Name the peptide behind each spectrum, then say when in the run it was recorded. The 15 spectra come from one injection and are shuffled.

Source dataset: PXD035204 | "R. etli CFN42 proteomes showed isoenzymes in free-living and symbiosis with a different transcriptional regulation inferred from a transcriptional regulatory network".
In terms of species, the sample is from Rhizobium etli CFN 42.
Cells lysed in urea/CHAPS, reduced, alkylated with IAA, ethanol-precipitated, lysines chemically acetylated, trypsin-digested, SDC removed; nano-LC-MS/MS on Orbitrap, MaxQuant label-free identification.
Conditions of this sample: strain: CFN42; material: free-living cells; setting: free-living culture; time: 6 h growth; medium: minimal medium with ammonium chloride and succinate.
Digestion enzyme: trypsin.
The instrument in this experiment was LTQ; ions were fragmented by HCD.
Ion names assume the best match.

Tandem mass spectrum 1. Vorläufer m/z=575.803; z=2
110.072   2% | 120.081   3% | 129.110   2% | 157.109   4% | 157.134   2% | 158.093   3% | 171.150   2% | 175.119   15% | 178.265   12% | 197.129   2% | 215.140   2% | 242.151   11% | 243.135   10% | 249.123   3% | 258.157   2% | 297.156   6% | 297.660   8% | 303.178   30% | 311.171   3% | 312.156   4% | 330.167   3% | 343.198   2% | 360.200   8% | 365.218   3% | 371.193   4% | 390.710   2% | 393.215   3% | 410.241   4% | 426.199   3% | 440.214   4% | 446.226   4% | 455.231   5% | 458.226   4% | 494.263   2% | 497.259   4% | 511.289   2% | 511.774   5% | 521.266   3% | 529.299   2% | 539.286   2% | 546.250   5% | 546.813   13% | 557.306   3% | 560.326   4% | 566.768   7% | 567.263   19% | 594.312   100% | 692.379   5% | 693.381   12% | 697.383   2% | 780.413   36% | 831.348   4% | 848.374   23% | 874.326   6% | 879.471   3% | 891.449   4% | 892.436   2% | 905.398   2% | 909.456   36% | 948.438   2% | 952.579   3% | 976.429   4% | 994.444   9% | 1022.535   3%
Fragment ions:
m/z 175.119: y1
m/z 303.178: y2
m/z 360.200: y3
m/z 497.259: y4
m/z 594.312: y5
m/z 297.660: y5^2
m/z 693.381: y6
m/z 780.413: y7
m/z 390.710: y7^2
m/z 909.456: y8
m/z 455.231: y8^2
m/z 1022.535: y9
m/z 511.774: y9^2
m/z 242.151: b3
m/z 371.193: b4
m/z 458.226: b5
m/z 157.109: y1-H2O
m/z 158.093: y1-NH3
m/z 891.449: y8-H2O
m/z 892.436: y8-NH3
m/z 446.226: y8-H2O^2
m/z 440.214: b5-H2O
m/z 539.286: b6-H2O
m/z 343.198: a4
m/z 197.129: int VP
m/z 215.140: int IE-CO
m/z 243.135: int IE
m/z 312.156: int IES-H2O
m/z 330.167: int IES
m/z 110.072: Imm-H
Proposed sequence: GAIESVPHGQR (99%)
Further peaks fit a co-eluting peptide: RPC[Carbamidomethyl]FATDGAR (2+), giving b7 848.374, b8 905.398, b9 976.429, y9 994.444
Eluted at 35.5 min

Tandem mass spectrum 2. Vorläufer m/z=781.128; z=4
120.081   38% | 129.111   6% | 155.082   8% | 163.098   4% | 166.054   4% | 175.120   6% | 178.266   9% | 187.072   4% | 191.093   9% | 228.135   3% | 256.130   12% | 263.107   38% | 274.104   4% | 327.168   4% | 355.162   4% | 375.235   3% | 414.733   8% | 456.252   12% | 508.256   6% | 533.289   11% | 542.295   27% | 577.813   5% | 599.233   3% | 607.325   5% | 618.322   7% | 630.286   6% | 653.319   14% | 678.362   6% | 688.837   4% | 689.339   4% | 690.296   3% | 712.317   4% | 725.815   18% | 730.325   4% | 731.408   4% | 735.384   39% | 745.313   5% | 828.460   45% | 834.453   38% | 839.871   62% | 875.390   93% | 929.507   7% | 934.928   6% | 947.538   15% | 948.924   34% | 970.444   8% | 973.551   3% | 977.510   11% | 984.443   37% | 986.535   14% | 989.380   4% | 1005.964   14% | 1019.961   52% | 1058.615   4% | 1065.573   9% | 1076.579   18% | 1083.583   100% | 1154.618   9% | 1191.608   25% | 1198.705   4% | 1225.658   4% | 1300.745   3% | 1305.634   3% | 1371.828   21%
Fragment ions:
m/z 175.120: y1
m/z 375.235: y3
m/z 618.322: y5
m/z 731.408: y6
m/z 828.460: y7
m/z 414.733: y7^2
m/z 929.507: y8
m/z 986.535: y9
m/z 1083.583: y10
m/z 542.295: y10^2
m/z 1154.618: y11
m/z 577.813: y11^2
m/z 1225.658: y12
m/z 630.286: b6
m/z 745.313: b7
m/z 989.380: b9
m/z 690.296: b12^2
m/z 725.815: b13^2
m/z 839.871: b15^2
m/z 875.390: b16^2
m/z 948.924: b17^2
m/z 984.443: b18^2
m/z 1019.961: b19^2
m/z 456.252: y8-H2O^2
m/z 1065.573: y10-H2O
m/z 533.289: y10-H2O^2
m/z 155.082: int PG
m/z 187.072: int DA
m/z 228.135: int LN
m/z 256.130: int PGT
m/z 327.168: int APGT
m/z 120.081: Imm-F
Proposed sequence: RDATADDEDRFSAIDAFAAPGTPLNESLR (99%)
Eluted at 148.7 min

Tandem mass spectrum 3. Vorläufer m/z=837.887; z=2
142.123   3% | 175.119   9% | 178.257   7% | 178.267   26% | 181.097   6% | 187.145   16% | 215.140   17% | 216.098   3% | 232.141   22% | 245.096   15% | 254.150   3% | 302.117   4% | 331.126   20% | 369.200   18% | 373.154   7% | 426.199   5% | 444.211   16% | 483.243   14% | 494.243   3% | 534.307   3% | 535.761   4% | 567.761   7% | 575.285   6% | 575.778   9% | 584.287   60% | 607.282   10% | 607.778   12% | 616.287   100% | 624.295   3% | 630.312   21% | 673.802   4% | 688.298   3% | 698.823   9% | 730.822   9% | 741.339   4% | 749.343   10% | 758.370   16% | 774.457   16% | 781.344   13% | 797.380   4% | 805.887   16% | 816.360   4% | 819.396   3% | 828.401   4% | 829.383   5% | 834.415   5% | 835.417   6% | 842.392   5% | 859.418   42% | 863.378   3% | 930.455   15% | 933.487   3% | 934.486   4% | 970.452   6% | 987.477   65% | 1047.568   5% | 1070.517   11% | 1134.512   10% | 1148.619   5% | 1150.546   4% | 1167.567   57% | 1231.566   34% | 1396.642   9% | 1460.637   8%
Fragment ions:
m/z 175.119: y1
m/z 232.141: y2
m/z 369.200: y3
m/z 483.243: y4
m/z 630.312: y5
m/z 758.370: y6
m/z 859.418: y7
m/z 930.455: y8
m/z 987.477: y9
m/z 494.243: y9^2
m/z 1134.512: y10
m/z 567.761: y10^2
m/z 1231.566: y11
m/z 616.287: y11^2
m/z 673.802: y12^2
m/z 1460.637: y14
m/z 730.822: y14^2
m/z 781.344: y15^2
m/z 215.140: b2
m/z 444.211: b5
m/z 688.298: b7
m/z 816.360: b9
m/z 741.339: y6-NH3
m/z 842.392: y7-NH3
m/z 970.452: y9-NH3
m/z 1070.517: y10-CH4SO
m/z 535.761: y10-CH4SO^2
m/z 1167.567: y11-CH4SO
m/z 584.287: y11-CH4SO^2
m/z 607.282: y11-H2O^2
m/z 607.778: y11-NH3^2
m/z 1396.642: y14-CH4SO
m/z 698.823: y14-CH4SO^2
m/z 749.343: y15-CH4SO^2
m/z 254.150: b3-H2O
m/z 426.199: b5-H2O
m/z 624.295: b7-CH4SO
m/z 187.145: a2
m/z 805.887: prec-CH4SO^2
m/z 829.383: prec-NH3^2
m/z 216.098: int TGG
m/z 245.096: int PM[Oxidation]
m/z 302.117: int PM[Oxidation]G
m/z 331.126: int TGGD
m/z 373.154: int PM[Oxidation]GA
Proposed sequence: ITGGDPM[Oxidation]GATQFNHGR (99%)
Eluted at 45.2 min

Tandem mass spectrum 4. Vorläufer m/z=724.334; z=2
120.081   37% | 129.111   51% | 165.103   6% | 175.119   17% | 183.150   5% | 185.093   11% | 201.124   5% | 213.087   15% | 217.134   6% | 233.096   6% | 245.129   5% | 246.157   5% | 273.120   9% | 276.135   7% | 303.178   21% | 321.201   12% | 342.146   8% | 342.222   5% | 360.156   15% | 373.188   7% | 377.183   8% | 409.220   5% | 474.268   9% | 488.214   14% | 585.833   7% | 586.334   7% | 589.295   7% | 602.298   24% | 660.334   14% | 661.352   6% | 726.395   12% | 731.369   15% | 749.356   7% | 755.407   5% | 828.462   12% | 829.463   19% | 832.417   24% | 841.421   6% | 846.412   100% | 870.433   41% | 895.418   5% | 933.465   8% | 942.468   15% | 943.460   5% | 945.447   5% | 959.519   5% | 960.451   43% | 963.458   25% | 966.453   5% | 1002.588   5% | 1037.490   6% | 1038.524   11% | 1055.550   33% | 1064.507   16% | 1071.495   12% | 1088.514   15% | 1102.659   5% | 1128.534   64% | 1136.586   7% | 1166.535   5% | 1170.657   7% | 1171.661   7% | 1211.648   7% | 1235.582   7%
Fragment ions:
m/z 175.119: y1
m/z 246.157: y2
m/z 303.178: y3
m/z 749.356: y7
m/z 846.412: y8
m/z 960.451: y9
m/z 1088.514: y10
m/z 1235.582: y11
m/z 213.087: b2
m/z 360.156: b3
m/z 488.214: b4
m/z 1071.495: y10-NH3
m/z 342.146: b3-H2O
m/z 185.093: a2
m/z 373.188: int PFQ
m/z 120.081: Imm-F
Proposed sequence: DPFQNPFPSDGAR (99%)
Eluted at 118.3 min

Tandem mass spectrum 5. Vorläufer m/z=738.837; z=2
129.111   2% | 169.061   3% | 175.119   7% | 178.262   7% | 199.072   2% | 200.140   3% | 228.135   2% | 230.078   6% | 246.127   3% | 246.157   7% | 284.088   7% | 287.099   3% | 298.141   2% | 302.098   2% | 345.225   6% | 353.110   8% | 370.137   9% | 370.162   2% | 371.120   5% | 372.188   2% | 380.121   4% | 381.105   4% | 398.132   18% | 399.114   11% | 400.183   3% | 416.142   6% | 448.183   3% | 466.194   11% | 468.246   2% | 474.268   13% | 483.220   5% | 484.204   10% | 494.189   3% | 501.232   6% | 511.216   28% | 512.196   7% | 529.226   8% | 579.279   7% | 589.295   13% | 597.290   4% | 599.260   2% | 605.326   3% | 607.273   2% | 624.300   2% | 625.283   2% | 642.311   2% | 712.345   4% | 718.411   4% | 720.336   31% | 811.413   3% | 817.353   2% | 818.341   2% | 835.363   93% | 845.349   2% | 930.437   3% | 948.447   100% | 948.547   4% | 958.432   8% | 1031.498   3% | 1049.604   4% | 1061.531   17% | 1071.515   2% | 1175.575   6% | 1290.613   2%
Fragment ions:
m/z 175.119: y1
m/z 246.157: y2
m/z 345.225: y3
m/z 474.268: y4
m/z 589.295: y5
m/z 720.336: y6
m/z 835.363: y7
m/z 948.447: y8
m/z 1061.531: y9
m/z 1175.575: y10
m/z 1290.613: y11
m/z 302.098: b3
m/z 416.142: b4
m/z 529.226: b5
m/z 642.311: b6
m/z 817.353: y7-H2O
m/z 818.341: y7-NH3
m/z 930.437: y8-H2O
m/z 169.061: b2-H2O
m/z 284.088: b3-H2O
m/z 398.132: b4-H2O
m/z 399.114: b4-NH3
m/z 511.216: b5-H2O
m/z 512.196: b5-NH3
m/z 624.300: b6-H2O
m/z 625.283: b6-NH3
m/z 501.232: a5
m/z 200.140: int NL-CO
m/z 228.135: int NL
m/z 230.078: int DN
m/z 287.099: int GDN
m/z 400.183: int GDNL
Proposed sequence: EGDNLLDMDEVAR (99%)
Eluted at 124.9 min

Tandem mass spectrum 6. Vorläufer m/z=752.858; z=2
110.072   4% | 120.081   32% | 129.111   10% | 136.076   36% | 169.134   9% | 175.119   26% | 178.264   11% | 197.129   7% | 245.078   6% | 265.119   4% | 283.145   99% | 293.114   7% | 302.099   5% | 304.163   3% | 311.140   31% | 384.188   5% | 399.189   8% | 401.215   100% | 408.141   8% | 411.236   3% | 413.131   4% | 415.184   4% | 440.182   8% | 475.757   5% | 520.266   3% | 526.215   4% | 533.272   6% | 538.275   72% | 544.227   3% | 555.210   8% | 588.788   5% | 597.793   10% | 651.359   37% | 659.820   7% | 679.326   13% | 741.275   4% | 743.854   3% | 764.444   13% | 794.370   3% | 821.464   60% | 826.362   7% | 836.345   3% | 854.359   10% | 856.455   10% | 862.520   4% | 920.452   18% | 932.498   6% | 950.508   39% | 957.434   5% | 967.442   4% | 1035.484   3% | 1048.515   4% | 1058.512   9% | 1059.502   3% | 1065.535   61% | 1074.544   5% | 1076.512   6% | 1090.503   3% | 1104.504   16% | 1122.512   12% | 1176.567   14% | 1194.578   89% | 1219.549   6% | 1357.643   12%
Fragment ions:
m/z 175.119: y1
m/z 304.163: y2
m/z 401.215: y3
m/z 538.275: y4
m/z 651.359: y5
m/z 764.444: y6
m/z 821.464: y7
m/z 411.236: y7^2
m/z 950.508: y8
m/z 475.757: y8^2
m/z 1065.535: y9
m/z 533.272: y9^2
m/z 1194.578: y10
m/z 597.793: y10^2
m/z 1357.643: y11
m/z 679.326: y11^2
m/z 311.140: b2
m/z 440.182: b3
m/z 555.210: b4
m/z 741.275: b6
m/z 854.359: b7
m/z 967.442: b8
m/z 1104.504: b9
m/z 384.188: y3-NH3
m/z 520.266: y4-H2O
m/z 932.498: y8-H2O
m/z 1048.515: y9-NH3
m/z 1176.567: y10-H2O
m/z 588.788: y10-H2O^2
m/z 836.345: b7-H2O
m/z 283.145: a2
m/z 826.362: a7
m/z 1076.512: a9
m/z 743.854: prec-H2O^2
m/z 245.078: int ED
m/z 265.119: int YE-CO
m/z 293.114: int YE
m/z 302.099: int DEG
m/z 408.141: int YED
m/z 415.184: int DEGL
m/z 110.072: Imm-H
m/z 120.081: Imm-F
m/z 136.076: Imm-Y
Proposed sequence: FYEDEGLIHPER (99%)
Eluted at 86.3 min

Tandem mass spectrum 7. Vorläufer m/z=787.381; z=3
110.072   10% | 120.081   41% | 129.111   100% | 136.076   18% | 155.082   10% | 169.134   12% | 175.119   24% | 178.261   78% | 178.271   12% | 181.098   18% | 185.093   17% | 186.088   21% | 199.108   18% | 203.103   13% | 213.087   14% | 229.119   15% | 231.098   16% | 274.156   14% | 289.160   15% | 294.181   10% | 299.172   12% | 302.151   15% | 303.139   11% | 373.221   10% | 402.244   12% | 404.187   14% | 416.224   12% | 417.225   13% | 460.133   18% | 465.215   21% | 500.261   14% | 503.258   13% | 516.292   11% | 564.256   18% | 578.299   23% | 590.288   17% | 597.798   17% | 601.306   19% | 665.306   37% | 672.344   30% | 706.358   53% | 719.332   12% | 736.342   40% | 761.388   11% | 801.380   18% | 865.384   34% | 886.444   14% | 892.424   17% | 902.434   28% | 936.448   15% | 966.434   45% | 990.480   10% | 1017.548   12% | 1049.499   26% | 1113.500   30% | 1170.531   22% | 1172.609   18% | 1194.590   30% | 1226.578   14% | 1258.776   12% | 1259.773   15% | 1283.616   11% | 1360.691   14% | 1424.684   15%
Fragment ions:
m/z 175.119: y1
m/z 564.256: y4
m/z 665.306: y5
m/z 736.342: y6
m/z 865.384: y7
m/z 966.434: y8
m/z 1113.500: y9
m/z 1226.578: y10
m/z 1424.684: y12
m/z 231.098: b2
m/z 936.448: b8
m/z 500.261: y4-CH4SO
m/z 601.306: y5-CH4SO
m/z 672.344: y6-CH4SO
m/z 902.434: y8-CH4SO
m/z 1049.499: y9-CH4SO
m/z 1360.691: y12-CH4SO
m/z 213.087: b2-H2O
m/z 203.103: a2
m/z 302.151: int PGF
m/z 465.215: int PGFY
m/z 578.299: int PGFYL
m/z 706.358: int PGFYLQ
m/z 120.081: Imm-F
m/z 136.076: Imm-Y
Proposed sequence: ETPGFYLQPTLFTEATNQM[Oxidation]R (99%)
Eluted at 165.5 min

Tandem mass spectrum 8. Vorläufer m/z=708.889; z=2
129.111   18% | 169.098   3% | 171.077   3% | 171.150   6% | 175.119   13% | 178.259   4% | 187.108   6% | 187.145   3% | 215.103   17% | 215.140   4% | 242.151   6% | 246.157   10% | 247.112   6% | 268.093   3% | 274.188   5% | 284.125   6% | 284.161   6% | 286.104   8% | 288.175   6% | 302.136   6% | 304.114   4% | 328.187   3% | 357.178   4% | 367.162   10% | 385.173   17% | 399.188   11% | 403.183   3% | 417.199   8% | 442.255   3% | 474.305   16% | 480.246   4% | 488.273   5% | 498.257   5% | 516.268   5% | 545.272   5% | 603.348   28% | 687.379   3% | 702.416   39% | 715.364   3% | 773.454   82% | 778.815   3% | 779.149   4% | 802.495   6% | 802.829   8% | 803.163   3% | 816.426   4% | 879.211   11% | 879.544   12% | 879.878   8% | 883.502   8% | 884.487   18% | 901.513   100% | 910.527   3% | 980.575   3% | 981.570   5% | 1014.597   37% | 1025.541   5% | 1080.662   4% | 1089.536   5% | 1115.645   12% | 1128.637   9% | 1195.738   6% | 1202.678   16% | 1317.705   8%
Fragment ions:
m/z 175.119: y1
m/z 274.188: y2
m/z 474.305: y4
m/z 603.348: y5
m/z 702.416: y6
m/z 773.454: y7
m/z 901.513: y8
m/z 1014.597: y9
m/z 1115.645: y10
m/z 1202.678: y11
m/z 1317.705: y12
m/z 215.103: b2
m/z 302.136: b3
m/z 403.183: b4
m/z 516.268: b5
m/z 715.364: b7
m/z 883.502: y8-H2O
m/z 884.487: y8-NH3
m/z 442.255: y8-H2O^2
m/z 284.125: b3-H2O
m/z 385.173: b4-H2O
m/z 498.257: b5-H2O
m/z 187.108: a2
m/z 488.273: a5
m/z 187.145: int TL-CO
m/z 215.140: int TL
m/z 242.151: int LQ
m/z 286.104: int DST-H2O
m/z 304.114: int DST
m/z 417.199: int DSTL
Proposed sequence: VDSTLQAVESLVR (99%)
Eluted at 151.9 min

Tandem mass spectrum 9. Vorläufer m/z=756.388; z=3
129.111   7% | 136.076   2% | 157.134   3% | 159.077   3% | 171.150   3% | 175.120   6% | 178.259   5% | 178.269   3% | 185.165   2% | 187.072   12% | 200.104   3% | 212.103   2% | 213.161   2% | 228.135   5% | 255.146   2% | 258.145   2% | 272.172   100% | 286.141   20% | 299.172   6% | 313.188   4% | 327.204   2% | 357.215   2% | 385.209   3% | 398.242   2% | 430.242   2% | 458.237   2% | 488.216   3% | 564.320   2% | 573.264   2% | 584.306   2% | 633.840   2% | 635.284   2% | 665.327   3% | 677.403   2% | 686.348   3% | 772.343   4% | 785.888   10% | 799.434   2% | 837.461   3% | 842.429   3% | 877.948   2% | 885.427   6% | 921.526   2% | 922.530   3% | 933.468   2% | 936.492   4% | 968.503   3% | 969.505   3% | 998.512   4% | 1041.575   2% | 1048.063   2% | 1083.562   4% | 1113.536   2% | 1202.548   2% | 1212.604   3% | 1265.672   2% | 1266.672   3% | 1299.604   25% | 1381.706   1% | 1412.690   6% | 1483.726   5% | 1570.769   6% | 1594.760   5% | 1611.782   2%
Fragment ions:
m/z 175.120: y1
m/z 272.172: y2
m/z 458.237: y4
m/z 573.264: y5
m/z 686.348: y6
m/z 799.434: y7
m/z 936.492: y8
m/z 1083.562: y9
m/z 1212.604: y10
m/z 1570.769: y13
m/z 785.888: y13^2
m/z 842.429: y14^2
m/z 877.948: y15^2
m/z 187.072: b2
m/z 286.141: b3
m/z 385.209: b4
m/z 584.306: b6
m/z 255.146: y2-NH3
m/z 933.468: y16-NH3^2
m/z 159.077: a2
m/z 258.145: a3
m/z 357.215: a4
m/z 200.104: int QA
m/z 212.103: int PN
m/z 228.135: int VQ
m/z 299.172: int VQA
m/z 313.188: int QAL
m/z 327.204: int VVQ
m/z 398.242: int VVQA
m/z 488.216: int PNFE
m/z 635.284: int PNFEF
m/z 772.343: int PNFEFH
Proposed sequence: GEVVQALPNFEFHILDADPR (99%)
Eluted at 164.2 min

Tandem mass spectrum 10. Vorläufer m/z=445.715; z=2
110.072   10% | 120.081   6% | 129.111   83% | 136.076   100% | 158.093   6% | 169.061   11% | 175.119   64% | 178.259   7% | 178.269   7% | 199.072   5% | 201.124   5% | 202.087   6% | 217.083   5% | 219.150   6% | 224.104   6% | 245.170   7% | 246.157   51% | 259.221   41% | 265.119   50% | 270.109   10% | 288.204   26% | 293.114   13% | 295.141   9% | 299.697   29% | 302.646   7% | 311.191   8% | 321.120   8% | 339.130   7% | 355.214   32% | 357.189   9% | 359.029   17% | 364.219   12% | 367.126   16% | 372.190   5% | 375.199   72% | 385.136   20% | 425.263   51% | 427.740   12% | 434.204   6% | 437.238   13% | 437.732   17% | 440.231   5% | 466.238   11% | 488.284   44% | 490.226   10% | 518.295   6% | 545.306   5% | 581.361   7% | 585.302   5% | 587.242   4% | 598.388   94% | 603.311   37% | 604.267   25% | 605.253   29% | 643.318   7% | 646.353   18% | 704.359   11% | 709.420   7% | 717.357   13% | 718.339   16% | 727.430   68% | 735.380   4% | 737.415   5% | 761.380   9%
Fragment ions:
m/z 175.119: y1
m/z 246.157: y2
m/z 375.199: y3
m/z 488.284: y4
m/z 603.311: y5
m/z 704.359: y6
m/z 761.380: y7
m/z 158.093: y1-NH3
m/z 357.189: y3-H2O
m/z 585.302: y5-H2O
m/z 372.190: y7-H2O^2
m/z 169.061: b2-H2O
m/z 270.109: b3-H2O
m/z 385.136: b4-H2O
Proposed sequence: EGTDLEAR (99%)
Eluted at 33.8 min

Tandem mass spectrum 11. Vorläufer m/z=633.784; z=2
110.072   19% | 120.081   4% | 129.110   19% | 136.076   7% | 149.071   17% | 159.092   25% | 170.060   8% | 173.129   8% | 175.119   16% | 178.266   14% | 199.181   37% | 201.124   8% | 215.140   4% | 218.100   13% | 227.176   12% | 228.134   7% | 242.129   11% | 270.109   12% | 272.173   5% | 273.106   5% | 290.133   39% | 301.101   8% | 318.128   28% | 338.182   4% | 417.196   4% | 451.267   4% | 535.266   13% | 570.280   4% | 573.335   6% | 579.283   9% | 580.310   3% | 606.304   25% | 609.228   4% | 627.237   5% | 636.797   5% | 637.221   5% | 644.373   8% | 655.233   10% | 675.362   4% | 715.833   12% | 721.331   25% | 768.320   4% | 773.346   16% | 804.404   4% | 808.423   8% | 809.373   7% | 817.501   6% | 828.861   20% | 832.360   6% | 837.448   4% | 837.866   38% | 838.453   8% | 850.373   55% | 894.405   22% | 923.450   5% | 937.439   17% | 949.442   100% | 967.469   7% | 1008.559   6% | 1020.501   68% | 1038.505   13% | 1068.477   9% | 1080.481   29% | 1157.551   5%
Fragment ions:
m/z 175.119: y1
m/z 535.266: y4
m/z 606.304: y5
m/z 721.331: y6
m/z 850.373: y7
m/z 949.442: y8
m/z 1080.481: y9
m/z 318.128: b2
m/z 417.196: b3
m/z 832.360: y7-H2O
m/z 290.133: a2
m/z 159.092: Imm-W
Proposed sequence: WMVEDASC[Carbamidomethyl]LR (99%)
Further peaks fit a co-eluting peptide: ILEDSADHPDVEELYR (3+), giving b2 227.176, y2 338.182, y3 451.267, y4 580.310, y6 808.423, y7 923.450, y8 1020.501
Eluted at 106.5 min

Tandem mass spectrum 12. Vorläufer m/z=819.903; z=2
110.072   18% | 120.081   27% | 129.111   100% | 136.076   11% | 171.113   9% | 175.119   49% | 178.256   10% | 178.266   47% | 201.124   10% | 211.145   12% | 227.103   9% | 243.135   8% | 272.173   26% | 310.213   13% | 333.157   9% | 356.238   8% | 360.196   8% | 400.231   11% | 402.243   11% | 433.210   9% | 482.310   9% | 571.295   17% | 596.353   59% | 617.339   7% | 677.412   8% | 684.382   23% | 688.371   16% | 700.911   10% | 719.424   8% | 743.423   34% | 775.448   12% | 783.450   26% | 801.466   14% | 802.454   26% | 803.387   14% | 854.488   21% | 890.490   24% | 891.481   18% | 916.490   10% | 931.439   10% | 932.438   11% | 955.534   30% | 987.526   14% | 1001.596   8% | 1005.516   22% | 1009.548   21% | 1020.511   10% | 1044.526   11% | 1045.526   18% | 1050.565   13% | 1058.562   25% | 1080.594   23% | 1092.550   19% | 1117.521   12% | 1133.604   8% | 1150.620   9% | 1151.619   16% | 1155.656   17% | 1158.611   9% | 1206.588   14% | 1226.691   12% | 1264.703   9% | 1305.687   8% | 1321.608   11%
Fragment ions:
m/z 175.119: y1
m/z 272.173: y2
m/z 400.231: y3
m/z 596.353: y5
m/z 743.423: y6
m/z 890.490: y7
m/z 1005.516: y8
m/z 1092.550: y9
m/z 1206.588: y10
m/z 1321.608: y11
m/z 171.113: b2
m/z 433.210: b4
m/z 120.081: Imm-F
Proposed sequence: LGFDNSDFFPVQPR (99%)
Eluted at 158.8 min

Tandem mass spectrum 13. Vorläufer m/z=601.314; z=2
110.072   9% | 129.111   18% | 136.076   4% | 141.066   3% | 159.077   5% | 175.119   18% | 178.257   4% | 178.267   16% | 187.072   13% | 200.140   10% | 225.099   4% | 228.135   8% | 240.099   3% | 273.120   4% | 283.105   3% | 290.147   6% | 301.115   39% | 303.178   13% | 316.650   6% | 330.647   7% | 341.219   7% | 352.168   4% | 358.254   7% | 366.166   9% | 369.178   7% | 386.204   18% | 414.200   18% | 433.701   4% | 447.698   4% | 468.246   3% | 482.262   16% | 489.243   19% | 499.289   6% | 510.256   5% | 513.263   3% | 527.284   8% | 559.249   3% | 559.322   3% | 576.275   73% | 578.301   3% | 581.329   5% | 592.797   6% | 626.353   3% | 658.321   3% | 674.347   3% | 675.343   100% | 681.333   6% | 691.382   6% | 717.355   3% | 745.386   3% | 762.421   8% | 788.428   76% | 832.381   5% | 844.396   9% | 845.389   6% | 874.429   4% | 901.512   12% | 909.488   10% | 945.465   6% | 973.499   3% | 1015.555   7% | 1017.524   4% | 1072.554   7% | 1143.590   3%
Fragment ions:
m/z 175.119: y1
m/z 303.178: y2
m/z 489.243: y4
m/z 576.275: y5
m/z 675.343: y6
m/z 788.428: y7
m/z 901.512: y8
m/z 1015.555: y9
m/z 187.072: b2
m/z 301.115: b3
m/z 414.200: b4
m/z 527.284: b5
m/z 626.353: b6
m/z 559.249: y5-NH3
m/z 658.321: y6-NH3
m/z 386.204: y7-NH3^2
m/z 283.105: b3-H2O
m/z 510.256: b5-NH3
m/z 159.077: a2
m/z 273.120: a3
m/z 499.289: a5
m/z 592.797: prec-NH3^2
m/z 200.140: int NL-CO
m/z 228.135: int NL
m/z 341.219: int NLL
Proposed sequence: GENLLVSGEQR (99%)
Eluted at 64.0 min

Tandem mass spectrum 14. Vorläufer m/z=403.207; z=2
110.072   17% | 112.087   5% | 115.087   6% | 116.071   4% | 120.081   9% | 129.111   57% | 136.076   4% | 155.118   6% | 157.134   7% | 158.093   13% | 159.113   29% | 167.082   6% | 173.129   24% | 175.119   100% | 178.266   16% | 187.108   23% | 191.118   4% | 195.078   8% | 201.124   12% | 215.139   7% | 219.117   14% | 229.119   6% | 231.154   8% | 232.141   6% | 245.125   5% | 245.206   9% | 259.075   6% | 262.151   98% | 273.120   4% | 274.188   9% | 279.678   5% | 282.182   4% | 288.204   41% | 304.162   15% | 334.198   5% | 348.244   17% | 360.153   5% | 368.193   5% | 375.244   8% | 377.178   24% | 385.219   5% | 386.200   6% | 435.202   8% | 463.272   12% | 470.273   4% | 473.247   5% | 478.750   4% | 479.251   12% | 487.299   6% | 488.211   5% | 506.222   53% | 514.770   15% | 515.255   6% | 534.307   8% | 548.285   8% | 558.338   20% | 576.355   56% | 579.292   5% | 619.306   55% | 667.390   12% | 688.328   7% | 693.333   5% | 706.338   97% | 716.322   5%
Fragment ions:
m/z 175.119: y1
m/z 262.151: y2
m/z 377.178: y3
m/z 506.222: y4
m/z 619.306: y5
m/z 706.338: y6
m/z 187.108: b2
m/z 158.093: y1-NH3
m/z 245.125: y2-NH3
m/z 360.153: y3-NH3
m/z 488.211: y4-H2O
m/z 688.328: y6-H2O
m/z 282.182: b3-H2O
m/z 159.113: a2
m/z 173.129: int SI-CO
m/z 201.124: int SI
m/z 112.087: Imm-R-NH3
Proposed sequence: VSIEDSR (99%)
Eluted at 35.7 min

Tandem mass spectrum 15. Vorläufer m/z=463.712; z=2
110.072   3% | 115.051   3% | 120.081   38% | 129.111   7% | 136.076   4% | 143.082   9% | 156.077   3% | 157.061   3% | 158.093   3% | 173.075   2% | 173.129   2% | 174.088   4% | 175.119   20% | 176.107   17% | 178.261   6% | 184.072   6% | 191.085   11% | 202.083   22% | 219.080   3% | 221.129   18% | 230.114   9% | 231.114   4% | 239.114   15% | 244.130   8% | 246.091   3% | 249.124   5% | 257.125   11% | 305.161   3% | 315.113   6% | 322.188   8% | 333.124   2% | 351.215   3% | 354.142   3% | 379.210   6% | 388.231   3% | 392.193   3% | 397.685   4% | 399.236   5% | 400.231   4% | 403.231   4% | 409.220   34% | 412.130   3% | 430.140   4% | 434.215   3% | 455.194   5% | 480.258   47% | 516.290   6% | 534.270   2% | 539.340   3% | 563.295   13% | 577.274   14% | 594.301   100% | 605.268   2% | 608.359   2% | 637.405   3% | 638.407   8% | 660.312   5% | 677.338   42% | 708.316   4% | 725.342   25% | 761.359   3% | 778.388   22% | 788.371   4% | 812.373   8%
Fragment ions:
m/z 175.119: y1
m/z 322.188: y2
m/z 409.220: y3
m/z 480.258: y4
m/z 594.301: y5
m/z 725.342: y6
m/z 812.373: y7
m/z 115.051: b2
m/z 202.083: b3
m/z 333.124: b4
m/z 158.093: y1-NH3
m/z 305.161: y2-NH3
m/z 392.193: y3-NH3
m/z 577.274: y5-NH3
m/z 708.316: y6-NH3
m/z 397.685: y7-H2O^2
m/z 184.072: b3-H2O
m/z 315.113: b4-H2O
m/z 430.140: b5-NH3
m/z 174.088: a3
m/z 455.194: prec-NH3^2
m/z 191.085: int SM-CO
m/z 219.080: int SM
m/z 246.091: int MN
m/z 120.081: Imm-F
Proposed sequence: GGSMNASFR (99%)
Eluted at 42.0 min